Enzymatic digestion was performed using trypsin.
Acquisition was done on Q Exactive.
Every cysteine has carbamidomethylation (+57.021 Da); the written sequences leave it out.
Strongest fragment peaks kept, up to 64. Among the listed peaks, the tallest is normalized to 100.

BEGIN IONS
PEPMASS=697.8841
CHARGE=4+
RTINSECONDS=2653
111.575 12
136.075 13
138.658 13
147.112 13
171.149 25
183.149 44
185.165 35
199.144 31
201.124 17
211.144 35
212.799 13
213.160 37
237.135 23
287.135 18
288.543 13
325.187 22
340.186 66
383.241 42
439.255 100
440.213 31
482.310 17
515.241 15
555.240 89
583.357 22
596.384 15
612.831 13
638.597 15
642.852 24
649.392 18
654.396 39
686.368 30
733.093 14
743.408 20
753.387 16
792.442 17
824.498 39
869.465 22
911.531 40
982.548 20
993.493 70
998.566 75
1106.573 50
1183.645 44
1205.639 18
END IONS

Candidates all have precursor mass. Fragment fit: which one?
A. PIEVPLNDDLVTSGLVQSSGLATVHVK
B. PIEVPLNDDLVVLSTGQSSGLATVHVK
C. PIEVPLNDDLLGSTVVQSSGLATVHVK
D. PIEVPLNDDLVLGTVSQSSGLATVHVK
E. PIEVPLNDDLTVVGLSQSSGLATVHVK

B, namely PIEVPLNDDLVVLSTGQSSGLATVHVK.

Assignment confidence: 0.99
Peaks accounted for:
y(1)+ 147.11
internal VV-CO 171.15
a(2)+ 183.15
internal LV-CO 185.17
internal VV 199.14
internal LS 201.12
b(2)+ 211.14
internal LV 213.16
internal VH 237.14
internal TGQ 287.14
internal PLN 325.19
b(3)+ 340.19
y(3)+ 383.24
b(4)+ 439.26
internal PLND 440.21
y(4)+ 482.31
internal PLNDD 555.24
y(5)+ 583.36
y(13)++ 642.85
b(6)+ 649.39
y(6)+ 654.40
y(14)++ 686.37
y(16)++ 792.44
y(8)+ 824.50
y(9)+ 911.53
b(9)+ 993.49
y(10)+ 998.57
b(10)+ 1106.57
y(12)+ 1183.65
b(11)+ 1205.64